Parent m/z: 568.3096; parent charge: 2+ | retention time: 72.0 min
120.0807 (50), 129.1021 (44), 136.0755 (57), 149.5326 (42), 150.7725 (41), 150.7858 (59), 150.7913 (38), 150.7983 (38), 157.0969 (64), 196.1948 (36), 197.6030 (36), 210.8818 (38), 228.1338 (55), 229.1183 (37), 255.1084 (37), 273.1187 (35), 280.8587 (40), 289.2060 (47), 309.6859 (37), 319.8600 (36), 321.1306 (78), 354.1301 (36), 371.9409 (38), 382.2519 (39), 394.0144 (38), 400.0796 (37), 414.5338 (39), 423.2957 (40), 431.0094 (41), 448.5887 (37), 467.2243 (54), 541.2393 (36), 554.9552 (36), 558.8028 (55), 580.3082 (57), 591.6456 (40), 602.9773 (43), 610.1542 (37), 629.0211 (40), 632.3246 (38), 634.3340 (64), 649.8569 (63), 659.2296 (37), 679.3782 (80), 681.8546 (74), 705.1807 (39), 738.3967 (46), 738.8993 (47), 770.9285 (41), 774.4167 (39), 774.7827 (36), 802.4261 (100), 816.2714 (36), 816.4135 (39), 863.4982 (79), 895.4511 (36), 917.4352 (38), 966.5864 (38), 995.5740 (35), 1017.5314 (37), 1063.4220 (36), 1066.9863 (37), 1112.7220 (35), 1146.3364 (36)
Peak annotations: 136.08: immonium Y, 255.11: b_3-H2O, 273.12: b_3, 467.22: y_3, 580.31: y_4, 679.38: y_5, 863.50: y_7
Matches:
1. NGTALVLEYR - 0.90
PTMs: none
Elemental formula: C50H82N14O16
Monoisotopic mass: 1134.6033 Da
Intensity explained: 14%
Bonds covered: 4 of 9
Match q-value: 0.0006
Precursor neutral mass: 1134.605 Da

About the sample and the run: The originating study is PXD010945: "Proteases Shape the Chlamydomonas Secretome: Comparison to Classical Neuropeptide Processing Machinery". Organism(s): Chlamydomonas reinhardtii. Conditions of this sample: material: soluble secretome of mating gametes; extract: SDS-PAGE gel slice, tryptic digest. Digested with trypsin. Acquisition was done on Orbitrap Fusion.